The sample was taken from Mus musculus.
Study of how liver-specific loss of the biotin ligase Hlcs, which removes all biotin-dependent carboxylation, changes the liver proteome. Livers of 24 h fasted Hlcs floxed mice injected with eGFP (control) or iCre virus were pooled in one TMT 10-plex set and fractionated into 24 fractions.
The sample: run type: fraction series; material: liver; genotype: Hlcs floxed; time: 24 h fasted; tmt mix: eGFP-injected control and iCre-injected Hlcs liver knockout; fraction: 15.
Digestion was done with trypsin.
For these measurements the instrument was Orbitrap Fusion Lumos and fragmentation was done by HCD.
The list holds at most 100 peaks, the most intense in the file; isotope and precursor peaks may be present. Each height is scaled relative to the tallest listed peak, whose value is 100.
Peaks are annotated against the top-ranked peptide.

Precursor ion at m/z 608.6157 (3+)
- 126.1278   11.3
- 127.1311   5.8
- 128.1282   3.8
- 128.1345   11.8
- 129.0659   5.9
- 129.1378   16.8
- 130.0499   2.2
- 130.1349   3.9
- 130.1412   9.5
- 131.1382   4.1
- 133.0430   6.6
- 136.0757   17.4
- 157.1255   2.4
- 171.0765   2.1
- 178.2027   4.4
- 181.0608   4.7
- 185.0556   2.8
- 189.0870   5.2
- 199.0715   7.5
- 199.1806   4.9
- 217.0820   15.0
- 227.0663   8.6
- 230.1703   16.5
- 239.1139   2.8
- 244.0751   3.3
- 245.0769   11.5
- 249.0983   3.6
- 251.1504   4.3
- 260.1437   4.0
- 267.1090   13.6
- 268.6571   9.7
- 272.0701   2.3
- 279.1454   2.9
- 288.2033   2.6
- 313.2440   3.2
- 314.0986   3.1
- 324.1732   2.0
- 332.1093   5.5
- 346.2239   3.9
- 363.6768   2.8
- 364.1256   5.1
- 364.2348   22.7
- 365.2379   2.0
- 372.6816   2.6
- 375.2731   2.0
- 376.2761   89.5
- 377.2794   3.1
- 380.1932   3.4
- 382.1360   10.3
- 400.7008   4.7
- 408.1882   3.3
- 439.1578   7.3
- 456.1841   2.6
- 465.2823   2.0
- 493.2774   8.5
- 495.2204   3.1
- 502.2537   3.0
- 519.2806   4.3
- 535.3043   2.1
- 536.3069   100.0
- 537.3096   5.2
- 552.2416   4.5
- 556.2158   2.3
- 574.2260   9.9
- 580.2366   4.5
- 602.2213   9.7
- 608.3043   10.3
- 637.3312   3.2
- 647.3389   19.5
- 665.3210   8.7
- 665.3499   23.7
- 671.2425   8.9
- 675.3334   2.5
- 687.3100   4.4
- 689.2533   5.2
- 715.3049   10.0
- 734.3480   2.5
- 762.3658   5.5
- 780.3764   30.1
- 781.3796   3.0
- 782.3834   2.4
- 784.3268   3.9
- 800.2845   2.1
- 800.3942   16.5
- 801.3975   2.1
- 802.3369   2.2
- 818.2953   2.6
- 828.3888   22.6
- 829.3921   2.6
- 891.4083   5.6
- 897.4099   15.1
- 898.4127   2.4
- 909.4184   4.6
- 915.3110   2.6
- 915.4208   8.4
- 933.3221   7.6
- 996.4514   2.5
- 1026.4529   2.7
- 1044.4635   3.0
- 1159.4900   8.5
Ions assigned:
y1: 376.2761
y2: 536.3069
y2^2: 268.6571
y3: 665.3499
y4: 780.3764
y5: 909.4184
y6: 996.4514
b3: 364.2348
b4: 493.2774
b6: 665.3210
b7: 828.3888
b8: 915.4208
b9: 1044.4635
b10: 1159.4900
y2-17: 519.2806
y2-17^2: 260.1437
y3-18: 647.3389
y3-18^2: 324.1732
y4-18: 762.3658
y5-18: 891.4083
b3-18: 346.2239
b8-18: 897.4099
b9-18: 1026.4529
a2: 199.1806
a4: 465.2823
a6: 637.3312
a7: 800.3942
internal SE-28: 189.0870
internal SE-18: 199.0715
internal SE: 217.0820
internal ED-18: 227.0663
internal HE-28: 239.1139
internal ED: 245.0769
internal HE-18: 249.0983
internal IH: 251.1504
internal HE: 267.1090
internal SED-18: 314.0986
internal SED: 332.1093
internal HED-18: 364.1256
internal IHE: 380.1932
internal HED: 382.1360
internal HEDG: 439.1578
internal IHED: 495.2204
imm C(cam): 133.0430
imm Y: 136.0757
intact tag: 230.1703
tag reporter: 126.1278
tag reporter: 127.1311
tag reporter: 128.1282
tag reporter: 128.1345
tag reporter: 129.1378
tag reporter: 130.1349
tag reporter: 130.1412
tag reporter: 131.1382
b3 isotope: 365.2379
y1 isotope: 377.2794
y2 isotope: 537.3096
y4 isotope: 781.3796
y4 2nd isotope: 782.3834
a7 isotope: 801.3975
b7 isotope: 829.3921
b8-18 isotope: 898.4127
Likeliest peptide: IIHEDGYSEDEC[Carbamidomethyl]K[TMT6plex] (confidence 0.99)
Chemical formula: C74[13C]4H119N18[15N]O29S
Monoisotopic mass: 1822.8246 Da
Mass error: +0.3 ppm
Explained intensity: 81%
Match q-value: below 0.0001
Protein: Guanine nucleotide-binding protein G(i) subunit alpha-3 (Gnai3, Q9DC51)
Residues: 55-67
Order not shown by the fragments: I1-H3, D5-G6